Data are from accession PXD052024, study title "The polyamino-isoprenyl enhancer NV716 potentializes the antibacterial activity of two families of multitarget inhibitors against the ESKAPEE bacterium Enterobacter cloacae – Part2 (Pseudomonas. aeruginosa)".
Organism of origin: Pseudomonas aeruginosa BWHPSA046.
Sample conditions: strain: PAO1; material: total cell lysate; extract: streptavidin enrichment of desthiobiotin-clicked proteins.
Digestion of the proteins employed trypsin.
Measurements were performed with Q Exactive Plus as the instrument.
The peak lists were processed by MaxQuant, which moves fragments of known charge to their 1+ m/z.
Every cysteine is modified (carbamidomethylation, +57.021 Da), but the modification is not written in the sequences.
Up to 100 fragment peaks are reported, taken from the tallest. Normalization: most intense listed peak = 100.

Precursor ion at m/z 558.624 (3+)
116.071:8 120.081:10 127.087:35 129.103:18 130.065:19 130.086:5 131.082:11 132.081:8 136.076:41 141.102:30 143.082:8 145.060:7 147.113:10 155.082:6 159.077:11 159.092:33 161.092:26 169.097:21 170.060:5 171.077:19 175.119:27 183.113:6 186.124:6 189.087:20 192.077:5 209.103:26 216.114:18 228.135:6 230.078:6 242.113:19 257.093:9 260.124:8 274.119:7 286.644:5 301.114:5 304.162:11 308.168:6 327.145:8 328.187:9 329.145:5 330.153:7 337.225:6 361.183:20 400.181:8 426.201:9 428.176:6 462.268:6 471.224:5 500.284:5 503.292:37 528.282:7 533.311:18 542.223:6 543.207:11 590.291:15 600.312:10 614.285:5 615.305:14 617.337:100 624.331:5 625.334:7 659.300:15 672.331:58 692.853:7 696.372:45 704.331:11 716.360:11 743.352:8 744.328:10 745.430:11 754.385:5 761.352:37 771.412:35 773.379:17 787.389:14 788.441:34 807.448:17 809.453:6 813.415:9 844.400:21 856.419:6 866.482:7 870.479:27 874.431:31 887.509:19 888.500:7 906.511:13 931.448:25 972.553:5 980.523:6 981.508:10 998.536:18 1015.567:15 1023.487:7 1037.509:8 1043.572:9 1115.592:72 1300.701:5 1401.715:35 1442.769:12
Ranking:
1) TSAADNVQVK[Carbamyl]NGGTIR - probable, 90%
Modified residues: carbamylation on K10; Elemental formula: C67H116N24O26; Share of listed intensity explained: 30%; Bonds covered: 8 of 15; Species: Pseudomonas aeruginosa; Order taken from the database: T1-S2, A4-V7, G12-I15
Ion assignments: 175.119 (y1+); 503.292 (y5+); 617.337 (y6+); 788.441 (y7+); 887.509 (y8+); 1015.567 (y9+); 189.087 (b2+); 260.124 (b3+); 659.300 (b7+); 186.124 (y3-H2O++); 600.312 (y6-NH3+); 771.412 (y7-NH3+); 870.479 (y8-NH3+); 998.536 (y9-NH3+); 171.077 (b2-H2O+); 242.113 (b3-H2O+); 428.176 (b5-H2O+); 542.223 (b6-H2O+); 543.207 (b6-NH3+); 161.092 (a2+); 301.114 (ADN internal); 329.145 (DNV internal); 400.181 (ADNV internal)